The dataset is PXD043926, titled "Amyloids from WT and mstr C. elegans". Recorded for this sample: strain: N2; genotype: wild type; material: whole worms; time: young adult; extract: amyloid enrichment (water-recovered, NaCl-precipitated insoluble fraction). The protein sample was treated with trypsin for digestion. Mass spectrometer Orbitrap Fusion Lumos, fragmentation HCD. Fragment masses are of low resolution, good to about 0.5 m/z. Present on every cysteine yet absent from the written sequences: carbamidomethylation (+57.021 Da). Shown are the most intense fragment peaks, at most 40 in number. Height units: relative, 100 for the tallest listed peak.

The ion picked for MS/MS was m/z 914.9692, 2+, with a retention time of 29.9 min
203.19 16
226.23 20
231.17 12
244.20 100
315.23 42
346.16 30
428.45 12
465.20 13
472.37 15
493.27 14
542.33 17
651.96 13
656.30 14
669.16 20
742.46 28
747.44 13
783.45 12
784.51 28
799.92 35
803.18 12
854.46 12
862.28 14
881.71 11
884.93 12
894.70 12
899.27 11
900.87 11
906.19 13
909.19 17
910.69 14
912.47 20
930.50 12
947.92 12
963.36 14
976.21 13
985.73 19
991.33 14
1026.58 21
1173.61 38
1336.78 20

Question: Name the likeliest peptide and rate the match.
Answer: MVDFYFNKGAEVIAPK (99%)

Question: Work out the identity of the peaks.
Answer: y2 = 244.20 | y3 = 315.23 | y11 or b10 = 1173.61 | y14++ = 799.92 | b3 = 346.16 | y13++ = 742.46 | y8 = 784.51 | y10 = 1026.58 | y12++ = 669.16 | y2-H2O = 226.23 | y9 = 912.47 | y12 = 1336.78 | a2 = 203.19 | b5 = 656.30 | b4 = 493.27 | parent-H2O++ = 906.19 | b11++ = 651.96 | a4 = 465.20 | y4 = 428.45 | b2 = 231.17 | b7-H2O = 899.27

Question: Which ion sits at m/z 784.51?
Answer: At m/z 784.51: y8, corresponding to the last 8 residues (GAEVIAPK), charge 1+.